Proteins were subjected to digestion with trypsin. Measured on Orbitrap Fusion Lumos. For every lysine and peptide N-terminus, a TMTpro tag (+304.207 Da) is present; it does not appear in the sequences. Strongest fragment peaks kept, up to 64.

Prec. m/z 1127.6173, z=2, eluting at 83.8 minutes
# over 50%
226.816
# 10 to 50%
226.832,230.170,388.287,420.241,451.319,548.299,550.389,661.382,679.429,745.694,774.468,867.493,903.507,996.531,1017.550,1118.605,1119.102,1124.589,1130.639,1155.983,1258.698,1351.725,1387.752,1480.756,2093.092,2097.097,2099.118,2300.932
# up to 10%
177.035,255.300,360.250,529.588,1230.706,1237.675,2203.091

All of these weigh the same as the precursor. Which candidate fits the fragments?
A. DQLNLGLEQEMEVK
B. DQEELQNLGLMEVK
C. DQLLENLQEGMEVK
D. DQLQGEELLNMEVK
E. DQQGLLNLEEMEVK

Chosen: C (DQLLENLQEGMEVK). Counting the matched b and y ions gives 6 for A, 5 for B, 18 for C, 6 for D and 5 for E.

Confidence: very strong
Fragment assignments: 451.319 y1 | 550.389 y2 | 679.429 y3 | 867.493 y5 | 996.531 y6 | 1124.589 y7 | 1237.675 y8 | 1351.725 y9 | 1480.756 y10 | 420.241 b1 | 548.299 b2 | 661.382 b3 | 774.468 b4 | 903.507 b5 | 1017.550 b6 | 1130.639 b7 | 1258.698 b8 | 1387.752 b9 | 1230.706 a8 | 1118.605 p-H2O++ | 1119.102 p-NH3++